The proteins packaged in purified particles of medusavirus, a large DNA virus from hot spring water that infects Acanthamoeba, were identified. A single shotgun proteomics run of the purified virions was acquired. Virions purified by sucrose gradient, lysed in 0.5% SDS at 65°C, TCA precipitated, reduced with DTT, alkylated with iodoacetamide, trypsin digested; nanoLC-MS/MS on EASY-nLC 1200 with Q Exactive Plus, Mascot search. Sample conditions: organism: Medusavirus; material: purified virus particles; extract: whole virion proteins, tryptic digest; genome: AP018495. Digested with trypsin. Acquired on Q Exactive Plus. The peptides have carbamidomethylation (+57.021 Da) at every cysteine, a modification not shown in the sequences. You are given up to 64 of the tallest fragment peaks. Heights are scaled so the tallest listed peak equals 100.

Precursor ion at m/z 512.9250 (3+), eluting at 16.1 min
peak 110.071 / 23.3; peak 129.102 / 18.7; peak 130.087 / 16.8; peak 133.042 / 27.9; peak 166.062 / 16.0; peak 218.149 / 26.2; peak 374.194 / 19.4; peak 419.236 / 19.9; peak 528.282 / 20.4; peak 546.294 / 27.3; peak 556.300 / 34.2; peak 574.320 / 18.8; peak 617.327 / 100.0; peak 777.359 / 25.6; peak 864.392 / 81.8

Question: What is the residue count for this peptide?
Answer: 14 residues.

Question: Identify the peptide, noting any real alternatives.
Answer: VHHLSVSCAQEAAK
Confidence: very strong

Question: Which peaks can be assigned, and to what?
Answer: 110.07 is imm H, 129.10 is y_1-18, 130.09 is y_1-17, 133.04 is imm C(cam), 218.15 is y_2, 374.19 is b_3, 528.28 is y_5-18, 546.29 is y_5, 556.30 is b_5-18, 574.32 is b_5, 617.33 is y_6, 777.36 is y_7, 864.39 is y_8

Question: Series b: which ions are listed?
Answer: b3 and b5.

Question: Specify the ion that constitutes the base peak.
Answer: m/z 617.327 is due to y_6, that is, the last 6 residues (AQEAAK), charge 1+.

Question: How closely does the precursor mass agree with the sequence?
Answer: Referenced to the computed m/z of 512.9244, the error is +1.1 ppm.